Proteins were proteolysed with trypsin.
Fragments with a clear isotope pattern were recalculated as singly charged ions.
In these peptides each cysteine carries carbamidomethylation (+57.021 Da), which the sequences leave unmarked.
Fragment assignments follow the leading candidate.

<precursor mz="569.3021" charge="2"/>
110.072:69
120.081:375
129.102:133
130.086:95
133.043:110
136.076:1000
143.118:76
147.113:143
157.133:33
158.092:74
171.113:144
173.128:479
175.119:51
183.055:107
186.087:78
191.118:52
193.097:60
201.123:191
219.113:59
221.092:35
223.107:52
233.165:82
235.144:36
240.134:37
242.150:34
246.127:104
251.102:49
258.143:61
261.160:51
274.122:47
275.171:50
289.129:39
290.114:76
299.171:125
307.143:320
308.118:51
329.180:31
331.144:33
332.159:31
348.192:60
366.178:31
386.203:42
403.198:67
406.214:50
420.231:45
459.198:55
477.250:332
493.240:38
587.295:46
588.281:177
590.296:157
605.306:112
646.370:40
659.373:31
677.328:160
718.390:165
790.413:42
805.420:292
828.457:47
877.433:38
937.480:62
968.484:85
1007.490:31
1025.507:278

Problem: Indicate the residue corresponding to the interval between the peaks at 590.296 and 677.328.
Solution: The peaks are 87.032 apart, matching serine (S) with residue mass 87.032.

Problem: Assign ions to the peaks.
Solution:
* 147.113 = y1 +K
* 275.171 = y2 +Q
* 406.214 = y3 +M
* 493.240 = y4 +S
* 590.296 = y5 +P
* 677.328 = y6 +S
* 790.413 = y7 +L
* 937.480 = y8 +F
* 201.123 = b2 +SI
* 348.192 = b3 +F
* 129.102 = y1-H2O
* 130.086 = y1-NH3
* 258.143 = y2-NH3
* 173.128 = a2
* 120.081 = imm(F)

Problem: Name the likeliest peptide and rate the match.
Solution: SIFLSPSMQK [very high, 99%]

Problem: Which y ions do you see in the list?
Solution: y1, y2, y3, y4, y5, y6, y7 and y8.

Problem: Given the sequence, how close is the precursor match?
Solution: Calc. m/z 569.3023, error -0.3 ppm.

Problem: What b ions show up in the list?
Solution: b2 and b3.